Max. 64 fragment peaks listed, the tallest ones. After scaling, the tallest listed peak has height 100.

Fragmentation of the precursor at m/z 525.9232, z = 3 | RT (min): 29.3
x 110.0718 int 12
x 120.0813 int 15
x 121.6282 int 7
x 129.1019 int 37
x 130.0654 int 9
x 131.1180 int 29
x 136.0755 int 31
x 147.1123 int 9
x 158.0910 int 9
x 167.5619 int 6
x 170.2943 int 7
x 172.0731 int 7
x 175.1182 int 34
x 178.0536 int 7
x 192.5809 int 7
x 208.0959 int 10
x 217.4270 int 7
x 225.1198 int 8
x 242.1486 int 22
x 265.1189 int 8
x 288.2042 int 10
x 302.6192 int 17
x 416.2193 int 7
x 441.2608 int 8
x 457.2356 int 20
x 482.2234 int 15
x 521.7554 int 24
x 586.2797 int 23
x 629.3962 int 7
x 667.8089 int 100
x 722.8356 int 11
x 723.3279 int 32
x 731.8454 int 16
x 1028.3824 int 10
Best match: LQYEEGRFNTYR
Assignment confidence: almost certain, 99%
Mods: none
Theoretical neutral mass: 1574.7478 Da
Mass error: +0.0 ppm
Intensity explained: 61%
Organism: Aspergillus brasiliensis
Residues whose order the peaks leave open: G6-Y11
Ion assignments: {"120.0813": "imm. F", "136.0755": "imm. Y", "158.0910": "y1-NH3+", "175.1182": "y1+", "225.1198": "b2-NH3+", "242.1486": "b2+", "265.1189": "TY internal", "457.2356": "y7++", "521.7554": "y8++", "586.2797": "y9++", "667.8089": "y10++", "722.8356": "y11-H2O++", "723.3279": "y11-NH3++", "731.8454": "y11++"}

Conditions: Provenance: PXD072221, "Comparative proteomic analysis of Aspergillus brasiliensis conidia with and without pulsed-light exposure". The sample is from Aspergillus brasiliensis CBS 101740. Conditions of this sample: strain: CBS 101740; material: conidia; treatment: untreated control; dose: 0 J/cm2. Protease for the digest: trypsin. Instrument for these spectra: Q Exactive HF.